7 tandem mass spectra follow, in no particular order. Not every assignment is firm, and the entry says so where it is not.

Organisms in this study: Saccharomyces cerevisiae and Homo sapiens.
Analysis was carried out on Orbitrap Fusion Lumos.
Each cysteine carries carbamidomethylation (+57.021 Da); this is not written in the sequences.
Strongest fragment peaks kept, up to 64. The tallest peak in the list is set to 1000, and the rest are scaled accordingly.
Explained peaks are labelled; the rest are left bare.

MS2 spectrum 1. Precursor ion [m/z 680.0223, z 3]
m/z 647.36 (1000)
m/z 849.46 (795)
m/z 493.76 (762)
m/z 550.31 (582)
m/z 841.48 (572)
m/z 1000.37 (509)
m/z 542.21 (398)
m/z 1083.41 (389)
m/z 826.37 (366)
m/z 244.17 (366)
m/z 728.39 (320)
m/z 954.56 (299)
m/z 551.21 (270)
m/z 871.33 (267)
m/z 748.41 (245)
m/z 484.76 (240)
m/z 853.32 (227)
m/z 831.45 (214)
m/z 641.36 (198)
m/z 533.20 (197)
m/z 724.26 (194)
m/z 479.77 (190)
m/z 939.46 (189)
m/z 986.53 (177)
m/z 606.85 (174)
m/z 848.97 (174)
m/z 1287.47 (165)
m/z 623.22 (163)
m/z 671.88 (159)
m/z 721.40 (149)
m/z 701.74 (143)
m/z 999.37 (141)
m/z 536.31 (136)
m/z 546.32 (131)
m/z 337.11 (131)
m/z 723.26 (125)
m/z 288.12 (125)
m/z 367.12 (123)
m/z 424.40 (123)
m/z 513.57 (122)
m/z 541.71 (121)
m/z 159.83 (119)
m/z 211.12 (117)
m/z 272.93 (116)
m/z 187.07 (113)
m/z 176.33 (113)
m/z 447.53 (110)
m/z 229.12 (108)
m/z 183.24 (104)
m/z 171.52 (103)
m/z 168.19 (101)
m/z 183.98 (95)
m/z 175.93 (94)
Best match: not identified

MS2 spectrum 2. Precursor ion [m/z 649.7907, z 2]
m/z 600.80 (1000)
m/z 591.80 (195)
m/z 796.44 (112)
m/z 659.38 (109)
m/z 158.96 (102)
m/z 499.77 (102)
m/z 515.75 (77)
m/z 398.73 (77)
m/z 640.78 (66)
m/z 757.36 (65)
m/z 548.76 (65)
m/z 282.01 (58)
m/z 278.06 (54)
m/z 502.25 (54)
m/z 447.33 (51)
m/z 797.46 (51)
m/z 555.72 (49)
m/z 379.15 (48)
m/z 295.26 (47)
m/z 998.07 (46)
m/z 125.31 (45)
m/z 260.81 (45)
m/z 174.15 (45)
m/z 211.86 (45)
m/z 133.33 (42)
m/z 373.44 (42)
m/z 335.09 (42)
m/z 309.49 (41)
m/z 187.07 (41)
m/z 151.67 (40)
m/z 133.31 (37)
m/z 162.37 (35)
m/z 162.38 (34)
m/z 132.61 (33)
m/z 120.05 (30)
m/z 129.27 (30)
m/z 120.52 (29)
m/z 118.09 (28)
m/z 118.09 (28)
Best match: not identified

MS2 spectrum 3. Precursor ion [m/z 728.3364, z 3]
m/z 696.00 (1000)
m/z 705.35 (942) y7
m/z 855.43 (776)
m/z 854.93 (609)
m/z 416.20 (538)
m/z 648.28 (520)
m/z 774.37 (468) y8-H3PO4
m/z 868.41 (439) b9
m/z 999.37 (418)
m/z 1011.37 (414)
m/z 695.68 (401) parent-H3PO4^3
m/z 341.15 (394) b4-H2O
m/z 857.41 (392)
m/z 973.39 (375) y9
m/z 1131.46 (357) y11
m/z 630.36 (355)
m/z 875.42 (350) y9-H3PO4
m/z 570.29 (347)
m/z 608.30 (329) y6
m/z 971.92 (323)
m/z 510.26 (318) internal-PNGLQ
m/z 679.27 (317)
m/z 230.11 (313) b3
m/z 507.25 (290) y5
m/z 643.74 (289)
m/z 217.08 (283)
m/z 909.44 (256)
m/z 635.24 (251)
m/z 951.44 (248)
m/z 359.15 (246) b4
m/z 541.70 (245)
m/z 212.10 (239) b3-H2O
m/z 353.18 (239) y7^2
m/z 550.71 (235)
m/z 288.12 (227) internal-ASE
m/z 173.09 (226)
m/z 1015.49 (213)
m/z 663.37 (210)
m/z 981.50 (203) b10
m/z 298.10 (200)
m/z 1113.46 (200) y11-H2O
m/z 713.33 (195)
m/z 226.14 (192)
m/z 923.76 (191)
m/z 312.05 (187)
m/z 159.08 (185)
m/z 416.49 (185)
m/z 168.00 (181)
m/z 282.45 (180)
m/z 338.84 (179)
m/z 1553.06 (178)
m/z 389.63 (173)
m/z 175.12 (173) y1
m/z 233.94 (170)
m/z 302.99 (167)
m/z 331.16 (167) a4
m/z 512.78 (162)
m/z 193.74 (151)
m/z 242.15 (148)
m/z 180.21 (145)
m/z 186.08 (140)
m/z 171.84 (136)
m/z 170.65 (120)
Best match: AASEPNGLQLASATS(ph)PTSSSAR
Posterior probability: 98%
Alternative assignments: nothing close
PTMs: phosphorylation on S15

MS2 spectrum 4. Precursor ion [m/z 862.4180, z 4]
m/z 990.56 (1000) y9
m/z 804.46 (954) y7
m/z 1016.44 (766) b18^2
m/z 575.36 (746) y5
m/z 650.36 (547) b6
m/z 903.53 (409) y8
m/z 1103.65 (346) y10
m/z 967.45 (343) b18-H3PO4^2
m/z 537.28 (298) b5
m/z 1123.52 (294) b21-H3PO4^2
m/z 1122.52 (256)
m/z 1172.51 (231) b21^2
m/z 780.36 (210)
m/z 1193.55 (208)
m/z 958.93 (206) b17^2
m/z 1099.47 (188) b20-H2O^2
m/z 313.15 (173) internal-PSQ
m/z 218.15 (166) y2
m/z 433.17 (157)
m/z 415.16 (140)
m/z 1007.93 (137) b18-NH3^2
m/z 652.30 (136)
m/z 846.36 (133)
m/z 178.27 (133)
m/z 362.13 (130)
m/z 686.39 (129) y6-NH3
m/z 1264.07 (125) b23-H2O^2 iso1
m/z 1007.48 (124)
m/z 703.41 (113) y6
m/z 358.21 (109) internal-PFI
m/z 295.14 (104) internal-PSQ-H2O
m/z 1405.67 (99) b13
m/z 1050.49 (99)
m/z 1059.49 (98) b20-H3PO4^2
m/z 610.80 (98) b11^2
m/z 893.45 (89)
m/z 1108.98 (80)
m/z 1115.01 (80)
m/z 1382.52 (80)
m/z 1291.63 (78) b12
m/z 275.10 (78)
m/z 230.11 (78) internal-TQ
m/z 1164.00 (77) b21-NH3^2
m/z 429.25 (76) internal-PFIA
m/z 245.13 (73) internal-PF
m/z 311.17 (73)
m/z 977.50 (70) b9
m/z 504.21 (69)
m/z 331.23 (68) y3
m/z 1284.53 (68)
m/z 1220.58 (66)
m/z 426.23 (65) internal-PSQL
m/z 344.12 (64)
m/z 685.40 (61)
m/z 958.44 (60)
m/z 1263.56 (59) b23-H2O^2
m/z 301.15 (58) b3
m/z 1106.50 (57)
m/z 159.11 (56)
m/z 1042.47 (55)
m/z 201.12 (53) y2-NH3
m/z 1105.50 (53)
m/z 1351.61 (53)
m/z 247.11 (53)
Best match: TAQVHIPTENEANKS(ph)TDDPSQLSVTQPFIAK
Posterior probability: 75%
Alternative assignments: TAQVHIPTENEANKST(ph)DDPSQLSVTQPFIAK (prob. 25%)
Same sequence; the site is what is uncertain.

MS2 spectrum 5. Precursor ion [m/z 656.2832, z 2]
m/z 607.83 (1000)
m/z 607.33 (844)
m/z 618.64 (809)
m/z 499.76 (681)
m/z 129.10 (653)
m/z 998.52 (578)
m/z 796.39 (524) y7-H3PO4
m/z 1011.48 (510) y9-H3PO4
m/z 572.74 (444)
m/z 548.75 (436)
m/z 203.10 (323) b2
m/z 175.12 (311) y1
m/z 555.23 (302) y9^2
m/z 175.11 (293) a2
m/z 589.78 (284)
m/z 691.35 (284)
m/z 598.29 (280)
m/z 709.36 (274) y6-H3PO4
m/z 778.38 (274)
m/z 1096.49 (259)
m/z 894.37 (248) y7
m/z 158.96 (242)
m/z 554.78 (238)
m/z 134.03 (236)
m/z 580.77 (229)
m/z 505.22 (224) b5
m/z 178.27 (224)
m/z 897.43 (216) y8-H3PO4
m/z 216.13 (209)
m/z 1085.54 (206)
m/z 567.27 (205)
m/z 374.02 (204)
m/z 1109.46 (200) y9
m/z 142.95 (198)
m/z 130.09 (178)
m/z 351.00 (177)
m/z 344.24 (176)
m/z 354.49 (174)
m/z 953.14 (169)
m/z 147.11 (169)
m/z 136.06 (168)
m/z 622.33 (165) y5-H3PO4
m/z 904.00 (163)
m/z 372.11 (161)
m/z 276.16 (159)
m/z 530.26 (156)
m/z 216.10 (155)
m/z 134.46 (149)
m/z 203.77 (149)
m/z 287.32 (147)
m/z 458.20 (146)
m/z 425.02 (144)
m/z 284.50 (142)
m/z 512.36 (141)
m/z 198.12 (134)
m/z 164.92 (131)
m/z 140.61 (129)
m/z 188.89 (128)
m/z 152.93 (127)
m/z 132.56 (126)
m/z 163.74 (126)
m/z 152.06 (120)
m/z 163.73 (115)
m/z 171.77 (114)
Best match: TTNTSSS(ph)SYKR
Posterior probability: 50%
Alternative assignments: TTNTSSSS(ph)YKR (prob. 45%); TTNTSS(ph)SSYKR (prob. 5%)
Same sequence; the site is what is uncertain.

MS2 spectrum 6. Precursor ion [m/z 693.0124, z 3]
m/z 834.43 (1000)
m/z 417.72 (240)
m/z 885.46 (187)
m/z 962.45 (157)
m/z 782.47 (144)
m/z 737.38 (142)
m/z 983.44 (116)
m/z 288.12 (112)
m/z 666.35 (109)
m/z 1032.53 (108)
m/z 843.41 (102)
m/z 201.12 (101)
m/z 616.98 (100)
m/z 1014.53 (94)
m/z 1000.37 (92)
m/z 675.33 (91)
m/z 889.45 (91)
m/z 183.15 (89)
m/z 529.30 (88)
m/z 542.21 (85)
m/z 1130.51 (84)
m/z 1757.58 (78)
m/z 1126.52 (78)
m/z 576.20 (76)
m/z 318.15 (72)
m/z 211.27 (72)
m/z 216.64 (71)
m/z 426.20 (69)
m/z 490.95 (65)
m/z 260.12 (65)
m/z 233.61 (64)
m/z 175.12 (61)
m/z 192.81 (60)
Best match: no confident match

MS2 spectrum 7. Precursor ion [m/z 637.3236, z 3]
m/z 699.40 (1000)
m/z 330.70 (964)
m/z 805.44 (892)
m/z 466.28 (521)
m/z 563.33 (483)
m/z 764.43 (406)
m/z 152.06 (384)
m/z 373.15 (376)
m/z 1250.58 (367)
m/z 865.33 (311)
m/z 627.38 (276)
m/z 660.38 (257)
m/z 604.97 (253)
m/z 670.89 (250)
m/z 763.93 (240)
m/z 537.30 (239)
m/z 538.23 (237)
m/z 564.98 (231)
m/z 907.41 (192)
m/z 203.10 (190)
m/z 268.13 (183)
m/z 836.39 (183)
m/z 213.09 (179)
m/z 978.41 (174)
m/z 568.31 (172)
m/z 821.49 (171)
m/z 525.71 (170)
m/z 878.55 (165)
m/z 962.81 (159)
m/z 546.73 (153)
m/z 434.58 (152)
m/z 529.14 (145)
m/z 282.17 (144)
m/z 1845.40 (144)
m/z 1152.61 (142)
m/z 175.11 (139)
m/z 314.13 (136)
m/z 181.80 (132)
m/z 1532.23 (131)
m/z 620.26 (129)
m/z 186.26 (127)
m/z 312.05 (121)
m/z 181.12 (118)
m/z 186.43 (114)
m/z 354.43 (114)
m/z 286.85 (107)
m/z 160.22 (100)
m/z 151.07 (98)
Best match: no peptide assigned